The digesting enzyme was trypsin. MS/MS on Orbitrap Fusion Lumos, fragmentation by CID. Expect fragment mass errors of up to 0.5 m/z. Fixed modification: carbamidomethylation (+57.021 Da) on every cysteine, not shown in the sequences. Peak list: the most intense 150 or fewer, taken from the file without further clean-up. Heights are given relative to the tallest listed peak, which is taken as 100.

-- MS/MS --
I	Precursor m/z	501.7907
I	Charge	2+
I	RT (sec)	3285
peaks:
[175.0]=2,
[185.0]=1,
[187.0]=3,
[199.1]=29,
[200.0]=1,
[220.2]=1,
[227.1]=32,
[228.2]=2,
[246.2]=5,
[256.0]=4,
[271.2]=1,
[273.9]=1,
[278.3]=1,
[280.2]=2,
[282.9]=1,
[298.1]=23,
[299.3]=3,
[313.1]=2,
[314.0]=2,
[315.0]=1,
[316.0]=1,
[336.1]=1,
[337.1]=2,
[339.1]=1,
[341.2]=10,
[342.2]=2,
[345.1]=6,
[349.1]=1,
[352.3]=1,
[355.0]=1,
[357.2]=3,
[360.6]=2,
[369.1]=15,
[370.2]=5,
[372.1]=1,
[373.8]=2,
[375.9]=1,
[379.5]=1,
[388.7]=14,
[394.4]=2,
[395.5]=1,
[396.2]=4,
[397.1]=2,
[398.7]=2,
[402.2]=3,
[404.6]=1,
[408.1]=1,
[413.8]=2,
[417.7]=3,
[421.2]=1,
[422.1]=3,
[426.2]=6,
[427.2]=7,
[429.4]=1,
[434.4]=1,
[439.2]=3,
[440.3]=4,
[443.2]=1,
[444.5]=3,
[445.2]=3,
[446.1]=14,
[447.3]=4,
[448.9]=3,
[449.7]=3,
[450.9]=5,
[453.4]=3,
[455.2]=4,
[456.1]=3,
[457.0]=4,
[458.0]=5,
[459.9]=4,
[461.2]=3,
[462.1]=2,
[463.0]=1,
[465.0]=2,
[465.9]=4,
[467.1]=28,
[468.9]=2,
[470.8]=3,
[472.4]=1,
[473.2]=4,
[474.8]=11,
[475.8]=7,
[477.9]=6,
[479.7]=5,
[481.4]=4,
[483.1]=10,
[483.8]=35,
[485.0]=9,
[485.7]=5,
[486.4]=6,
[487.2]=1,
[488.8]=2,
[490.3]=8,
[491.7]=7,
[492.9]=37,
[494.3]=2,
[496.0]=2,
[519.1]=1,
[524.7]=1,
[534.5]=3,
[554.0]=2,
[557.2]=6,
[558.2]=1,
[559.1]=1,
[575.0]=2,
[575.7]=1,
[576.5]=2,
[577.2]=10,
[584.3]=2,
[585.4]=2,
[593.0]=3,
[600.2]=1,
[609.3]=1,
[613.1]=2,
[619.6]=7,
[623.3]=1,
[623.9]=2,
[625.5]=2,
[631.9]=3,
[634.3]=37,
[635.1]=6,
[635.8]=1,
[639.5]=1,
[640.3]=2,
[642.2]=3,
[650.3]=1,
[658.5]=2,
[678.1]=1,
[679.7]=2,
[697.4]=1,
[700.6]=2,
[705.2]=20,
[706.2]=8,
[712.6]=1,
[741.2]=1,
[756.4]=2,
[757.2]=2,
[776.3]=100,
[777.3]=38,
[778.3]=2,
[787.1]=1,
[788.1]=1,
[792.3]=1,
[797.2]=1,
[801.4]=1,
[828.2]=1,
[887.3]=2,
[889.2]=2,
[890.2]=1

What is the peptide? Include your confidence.
LIAAGMTVAR
ID confidence: 99%
Next best: none found

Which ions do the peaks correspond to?
175.0 is y1; 199.1 is a2; 227.1 is b2; 246.2 is y2; 298.1 is b3; 341.2 is a4; 345.1 is y3; 369.1 is b4; 370.2 is b4 M+1; 388.7 is y8++; 426.2 is b5; 446.1 is y4; 492.9 is parent-H2O++; 557.2 is b6; 558.2 is b6 M+1; 577.2 is y5; 634.3 is y6; 635.1 is y6 M+1; 640.3 is b7-H2O; 705.2 is y7; 706.2 is y7 M+1; 776.3 is y8; 777.3 is y8 M+1

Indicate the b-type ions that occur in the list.
b2, b3, b4, b5 and b6.

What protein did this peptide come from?
Pyruvate kinase (PIBRA_LOCUS2694, A0A9P0X6A8, Pieris brassicae), residues 64 to 73 (shared; other genes: 1).